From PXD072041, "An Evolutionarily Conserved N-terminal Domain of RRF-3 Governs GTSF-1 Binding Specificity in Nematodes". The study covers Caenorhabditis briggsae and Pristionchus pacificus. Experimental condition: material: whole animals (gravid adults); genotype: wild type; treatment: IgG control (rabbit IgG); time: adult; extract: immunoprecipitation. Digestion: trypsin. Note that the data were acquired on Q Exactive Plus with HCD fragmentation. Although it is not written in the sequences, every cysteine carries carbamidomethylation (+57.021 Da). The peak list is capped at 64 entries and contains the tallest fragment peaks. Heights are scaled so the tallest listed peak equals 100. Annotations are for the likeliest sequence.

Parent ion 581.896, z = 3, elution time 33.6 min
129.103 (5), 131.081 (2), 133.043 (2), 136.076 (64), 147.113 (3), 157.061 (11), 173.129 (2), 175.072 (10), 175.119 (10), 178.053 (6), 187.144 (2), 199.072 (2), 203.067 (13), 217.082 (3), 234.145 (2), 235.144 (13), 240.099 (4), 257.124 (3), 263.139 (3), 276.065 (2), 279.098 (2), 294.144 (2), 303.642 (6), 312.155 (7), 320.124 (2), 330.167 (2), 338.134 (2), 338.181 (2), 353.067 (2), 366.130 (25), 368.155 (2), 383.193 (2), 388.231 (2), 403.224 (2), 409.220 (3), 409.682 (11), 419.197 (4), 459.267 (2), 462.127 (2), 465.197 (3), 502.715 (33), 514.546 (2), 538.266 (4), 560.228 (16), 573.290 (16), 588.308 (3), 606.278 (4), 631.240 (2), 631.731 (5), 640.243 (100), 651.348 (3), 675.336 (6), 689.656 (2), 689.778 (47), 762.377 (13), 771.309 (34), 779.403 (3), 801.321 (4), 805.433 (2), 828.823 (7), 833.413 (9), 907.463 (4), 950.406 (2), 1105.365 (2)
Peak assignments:
133.043,immonium C(cam)
136.076,immonium Y
175.072,a2
175.119,y1
203.067,b2
235.144,internal YV-CO
263.139,internal YV
276.065,internal CD
279.098,internal DY
303.642,y4^2+
338.134,a3
366.130,b3
409.682,y6^2+
462.127,internal CDGE
465.197,b4
502.715,y8^2+
514.546,y12^3+
560.228,y9^2+
606.278,y4
631.240,y10-H2O^2+
631.731,y10-NH3^2+
640.243,y10^2+
689.778,y11^2+
771.309,y12^2+
828.823,y13^2+
Best hit: SDYVCDGEPDCRDR [confident]
Theoretical neutral mass: 1742.6624 Da
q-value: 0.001
Organism: Pristionchus pacificus
Precursor neutral mass: 1742.666 Da
Residues whose order the peaks leave open: G7-E8, P9-D10, C11-D13